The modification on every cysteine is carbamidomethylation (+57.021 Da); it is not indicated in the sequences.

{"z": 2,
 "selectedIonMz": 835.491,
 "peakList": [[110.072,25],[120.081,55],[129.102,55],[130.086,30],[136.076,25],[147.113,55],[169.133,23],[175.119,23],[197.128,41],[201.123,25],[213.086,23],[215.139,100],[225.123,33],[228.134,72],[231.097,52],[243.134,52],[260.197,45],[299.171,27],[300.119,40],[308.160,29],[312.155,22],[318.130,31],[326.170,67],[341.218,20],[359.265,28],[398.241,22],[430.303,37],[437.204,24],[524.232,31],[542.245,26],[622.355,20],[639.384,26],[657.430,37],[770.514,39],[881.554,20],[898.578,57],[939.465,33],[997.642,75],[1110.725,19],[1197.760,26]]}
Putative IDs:
1) ELTESLVQLNLAVIK, probability 99%
Calculated mass: 1668.9662 Da
Bond coverage: 11 of 14
Residues the ladder does not order: E1-L2, T3-E4, N10-L11
Peak annotations: y1 at 147.113; y2 at 260.197; y3 at 359.265; y4 at 430.303; y6 at 657.430; y7 at 770.514; y8 at 898.578; y9 at 997.642; y10 at 1110.725; y11 at 1197.760; b2 at 243.134; y1-H2O at 129.102; y1-NH3 at 130.086; y8-NH3 at 881.554; b2-H2O at 225.123; b3-H2O at 326.170; b5-H2O at 542.245; a2 at 215.139; int. SL at 201.123; int. TE-H2O at 213.086; int. VQ at 228.134; int. TE at 231.097; int. NLA at 299.171; int. TES-H2O at 300.119; int. TES at 318.130; int. LVQ at 341.218; int. NLAV at 398.241

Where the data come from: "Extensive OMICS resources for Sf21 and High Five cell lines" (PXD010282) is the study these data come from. The study covers Spodoptera frugiperda and Trichoplusia ni. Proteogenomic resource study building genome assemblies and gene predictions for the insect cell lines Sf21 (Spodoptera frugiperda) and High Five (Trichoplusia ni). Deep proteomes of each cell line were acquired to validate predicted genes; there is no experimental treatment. The sample: strain: Sf21; material: cells; extract: tryptic peptides, high pH reversed-phase prefractionated; method: MaxQuant Andromeda peak list, HCD FTMS. The digest was prepared with trypsin. Multiply charged fragments may be listed at their singly charged m/z, since the data were charge-deconvoluted.